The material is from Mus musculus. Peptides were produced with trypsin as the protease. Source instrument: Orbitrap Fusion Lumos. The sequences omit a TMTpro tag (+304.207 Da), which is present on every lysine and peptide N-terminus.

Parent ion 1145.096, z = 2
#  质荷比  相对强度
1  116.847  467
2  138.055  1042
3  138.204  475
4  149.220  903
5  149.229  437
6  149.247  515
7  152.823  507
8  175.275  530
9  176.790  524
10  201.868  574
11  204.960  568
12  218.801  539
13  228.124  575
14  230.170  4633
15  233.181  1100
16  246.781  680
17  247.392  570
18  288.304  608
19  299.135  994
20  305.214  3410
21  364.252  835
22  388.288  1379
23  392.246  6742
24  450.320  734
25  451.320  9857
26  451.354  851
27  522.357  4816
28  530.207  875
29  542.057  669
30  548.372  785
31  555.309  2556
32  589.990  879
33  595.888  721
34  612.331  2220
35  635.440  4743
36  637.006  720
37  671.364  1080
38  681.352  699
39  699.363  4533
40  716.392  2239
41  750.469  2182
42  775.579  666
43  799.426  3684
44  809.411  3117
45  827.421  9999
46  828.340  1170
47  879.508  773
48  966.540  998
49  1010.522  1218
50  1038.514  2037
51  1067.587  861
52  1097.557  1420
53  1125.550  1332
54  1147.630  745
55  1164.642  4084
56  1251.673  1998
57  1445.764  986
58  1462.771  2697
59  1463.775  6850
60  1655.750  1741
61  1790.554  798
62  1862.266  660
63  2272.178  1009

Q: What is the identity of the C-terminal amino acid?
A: It is lysine (K).

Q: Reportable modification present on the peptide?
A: Nope.

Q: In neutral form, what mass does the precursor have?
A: Mass (neutral) 2288.177 Da, computed as (m/z − 1.00728) × 2.

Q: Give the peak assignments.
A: 299.135 = int(PNS), 305.214 = intact tag, 364.252 = a1, 392.246 = b1, 451.320 = y1, 522.357 = y2, 530.207 = int(PTSED), 555.309 = b2, 612.331 = b3, 635.440 = y3, 671.364 = a4, 681.352 = b4-H2O, 699.363 = b4, 750.469 = y4, 799.426 = a5, 809.411 = b5-H2O, 827.421 = b5, 879.508 = y5, 966.540 = y6, 1010.522 = a7, 1038.514 = b7, 1067.587 = y7, 1097.557 = a8, 1125.550 = b8, 1164.642 = y8, 1251.673 = y9, 1462.771 = y11

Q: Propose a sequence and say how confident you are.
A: SYGSQPNSPTSEDLAK
Match probability: 99%
Other possibilities: none in contention

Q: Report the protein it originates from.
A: Cingulin-like protein 1 (Cgnl1, Q6AW69), residues 196 to 211.

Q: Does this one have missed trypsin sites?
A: Missed sites: 0.

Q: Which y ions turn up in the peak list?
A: y1, y2, y3, y4, y5, y6, y7, y8, y9 and y11.